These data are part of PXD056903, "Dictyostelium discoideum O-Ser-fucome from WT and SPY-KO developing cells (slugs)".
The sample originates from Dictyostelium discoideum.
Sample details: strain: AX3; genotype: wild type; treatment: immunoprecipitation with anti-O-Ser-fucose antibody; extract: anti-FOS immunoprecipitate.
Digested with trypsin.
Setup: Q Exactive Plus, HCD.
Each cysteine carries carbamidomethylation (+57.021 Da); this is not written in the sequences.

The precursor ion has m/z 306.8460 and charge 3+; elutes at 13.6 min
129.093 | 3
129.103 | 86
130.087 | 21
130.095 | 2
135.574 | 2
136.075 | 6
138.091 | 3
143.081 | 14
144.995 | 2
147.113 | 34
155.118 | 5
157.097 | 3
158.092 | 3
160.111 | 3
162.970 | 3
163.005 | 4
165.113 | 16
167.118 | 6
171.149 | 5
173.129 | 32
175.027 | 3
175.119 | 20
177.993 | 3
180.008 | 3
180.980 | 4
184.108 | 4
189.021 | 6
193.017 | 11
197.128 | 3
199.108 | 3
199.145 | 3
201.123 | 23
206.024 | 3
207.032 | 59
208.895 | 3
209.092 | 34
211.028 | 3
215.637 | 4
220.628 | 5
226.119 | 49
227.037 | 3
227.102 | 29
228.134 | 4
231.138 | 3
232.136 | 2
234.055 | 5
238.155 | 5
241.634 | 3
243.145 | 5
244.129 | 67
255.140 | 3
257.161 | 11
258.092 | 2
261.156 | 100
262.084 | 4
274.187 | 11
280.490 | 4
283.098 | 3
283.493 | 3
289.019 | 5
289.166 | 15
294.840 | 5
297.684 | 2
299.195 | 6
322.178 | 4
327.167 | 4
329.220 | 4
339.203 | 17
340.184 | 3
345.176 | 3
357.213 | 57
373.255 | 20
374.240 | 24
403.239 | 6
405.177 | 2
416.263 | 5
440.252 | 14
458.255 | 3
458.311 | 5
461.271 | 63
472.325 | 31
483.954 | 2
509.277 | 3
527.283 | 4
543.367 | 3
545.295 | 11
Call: KDITSINK
ID confidence: 99%
Modifications: none
Molecular formula: C39H71N11O14
Monoisotopic mass: 917.5182 Da
Precursor error: -2.2 ppm
Share of listed intensity explained: 60%
Bonds covered: 6 of 7
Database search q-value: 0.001
Precursor neutral mass: 917.516 Da
Ion assignments: {"y1": 147.113, "y2": 261.156, "y3": 374.240, "y4": 461.271, "y4++": 231.138, "b2": 244.129, "b3": 357.213, "b5": 545.295, "y1-H2O": 129.103, "y1-NH3": 130.087, "y2-H2O": 243.145, "b2-H2O": 226.119, "b2-NH3": 227.102, "b3-H2O": 339.203, "b3-NH3": 340.184, "b4-H2O": 440.252, "b4-H2O++": 220.628, "b5-H2O": 527.283, "a3": 329.220, "int(SI-CO)": 173.129, "int(SI)": 201.123, "int(IN)": 228.134}